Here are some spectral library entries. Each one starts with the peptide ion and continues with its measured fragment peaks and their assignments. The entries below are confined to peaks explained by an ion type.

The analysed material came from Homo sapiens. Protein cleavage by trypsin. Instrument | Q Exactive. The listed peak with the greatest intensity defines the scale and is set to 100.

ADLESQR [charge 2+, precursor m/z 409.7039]
<peaks>
	86.097(93.5) (Imm-L/I)
	88.040(2.1) (Imm-D)
	101.071(3.6) (Imm-Q)
	102.055(4.4) (Imm-E)
	112.086(1.8) (Imm-R-NH3)
	159.076(20.3) (a2)
	175.119(20.3) (y1)
	187.072(20.6) (b2)
	201.124(18.2) (internal DL-CO)
	215.139(10.5) (internal LE-CO)
	216.098(3.9) (internal SQ)
	229.119(3.6) (internal DL)
	243.133(9.0) (internal LE)
	286.153(4.4) (y2-NH3)
	300.155(2.6) (b3)
	303.177(4.5) (y2)
	316.672(4.5) (y5 2+)
	373.183(6.8) (y3-NH3)
	390.210(79.8) (y3)
	501.240(18.4) (y4-H2O)
	502.227(1.7) (y4-NH3)
	519.253(100.0) (y4)
	615.311(2.3) (y5-NH3)
	632.336(76.9) (y5)
	729.358(4.1) (y6-H2O)
	747.364(32.4) (y6)
</peaks>
Match confidence: 99%

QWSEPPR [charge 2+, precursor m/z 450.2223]
<peaks>
	159.091(6.2) (Imm-W)
	175.119(28.3) (y1)
	189.087(4.7) (internal SE-CO)
	199.071(7.1) (internal SE-H2O)
	217.081(6.9) (internal SE)
	272.170(4.7) (y2)
	287.149(6.7) (a2)
	297.134(9.9) (b2-H2O)
	315.144(2.0) (b2)
	351.212(5.9) (y3-H2O)
	352.197(10.5) (y3-NH3)
	369.224(100.0) (y3)
	385.153(1.9) (b3-NH3)
	480.256(2.1) (y4-H2O)
	498.268(2.9) (y4)
	513.209(10.4) (b4-H2O)
	567.287(2.5) (y5-H2O)
	585.298(67.1) (y5)
	771.376(5.0) (y6)
</peaks>
Match confidence: 99%

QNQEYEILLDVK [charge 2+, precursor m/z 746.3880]
<peaks>
	225.097(36.9) (b2-H2O)
	226.082(65.0) (b2-NH3)
	243.109(74.0) (b2)
	246.181(99.3) (y2)
	258.109(28.2) (internal QE)
	342.201(49.2) (internal LLD)
	354.141(92.7) (b3-NH3)
	361.211(70.3) (y3)
	474.293(100.0) (y4)
	483.183(79.2) (b4-NH3)
	587.379(75.2) (y5)
	700.461(45.3) (y6)
	829.503(54.6) (y7)
	887.398(29.2) (b7-H2O)
	992.566(46.2) (y8)
</peaks>
Match confidence: 99%

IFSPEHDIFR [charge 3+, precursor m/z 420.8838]
<peaks>
	175.118(24.8) (y1)
	199.109(6.2) (internal PE-CO)
	227.103(7.0) (internal PE)
	233.165(24.1) (a2)
	399.695(7.5) (y6-H2O 2+)
	435.271(20.8) (y3)
	457.230(71.5) (y7 2+)
	550.298(29.8) (y4)
	687.358(100.0) (y5)
	816.403(39.3) (y6)
	913.457(34.3) (y7)
	1000.485(48.8) (y8)
</peaks>
Match confidence: 99%

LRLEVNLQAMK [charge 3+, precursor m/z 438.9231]
<peaks>
	147.113(19.2) (y1)
	200.103(2.1) (internal QA)
	200.139(5.5) (internal NL-CO)
	201.124(8.1) (internal EV-CO)
	211.107(2.0) (internal EV-H2O)
	214.118(1.6) (internal VN)
	215.140(2.0) (internal LE-CO)
	228.134(2.8) (internal NL)
	229.118(1.5) (internal EV)
	242.150(5.7) (internal LQ)
	243.134(3.2) (internal LE)
	253.166(19.2) (b2-NH3)
	270.192(12.9) (b2)
	278.153(18.0) (y2)
	313.187(5.7) (internal LQA)
	331.145(3.8) (internal QAM)
	349.190(30.8) (y3)
	355.282(2.3) (a3)
	356.191(2.3) (internal NLQ)
	366.250(1.3) (b3-NH3)
	383.277(5.7) (b3)
	399.234(2.3) (internal RLE)
	427.230(4.5) (internal NLQA)
	459.241(6.3) (y4-H2O)
	460.222(26.0) (y4-NH3)
	477.249(15.5) (y4)
	484.324(22.5) (a4)
	512.319(100.0) (b4)
	583.393(9.1) (a5)
	590.333(14.3) (y5)
	593.378(2.1) (b5-H2O)
	611.389(31.4) (b5)
	687.350(4.1) (y6-NH3)
	697.437(5.3) (a6)
	704.374(11.5) (y6)
	708.409(6.7) (b6-NH3)
	725.429(48.7) (b6)
	786.416(1.6) (y7-NH3)
	838.511(8.3) (b7)
</peaks>
Match confidence: 99%

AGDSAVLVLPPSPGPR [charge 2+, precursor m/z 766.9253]
<peaks>
	159.077(1.2) (internal SA)
	171.112(1.6) (internal AV)
	175.119(1.8) (y1)
	185.165(1.2) (internal VL-CO)
	213.160(1.1) (internal VL)
	240.135(1.5) (internal SAV-H2O)
	244.093(2.9) (b3)
	258.144(3.3) (internal SAV)
	260.087(1.4) (internal GDS)
	274.101(1.6) (internal DSA)
	284.197(1.3) (internal AVL)
	313.114(2.5) (b4-H2O)
	331.124(3.2) (b4)
	371.230(2.4) (internal SAVL)
	374.166(1.6) (a5)
	384.148(3.4) (b5-H2O)
	402.159(6.8) (b5)
	409.217(1.0) (y4-NH3)
	426.245(2.8) (y4)
	473.233(3.6) (a6)
	483.222(3.1) (b6-H2O)
	501.230(7.9) (b6)
	586.316(3.4) (a7)
	596.305(4.3) (b7-H2O)
	610.327(2.1) (y6)
	614.314(11.4) (b7)
	690.357(6.2) (y7-NH3)
	695.371(1.6) (b8-H2O)
	707.383(100.0) (y7)
	713.383(5.4) (b8)
	820.466(40.3) (y8)
	919.536(34.5) (y9)
	1032.618(42.1) (y10)
	1131.696(12.5) (y11)
	1202.714(2.5) (y12)
</peaks>
Match confidence: 99%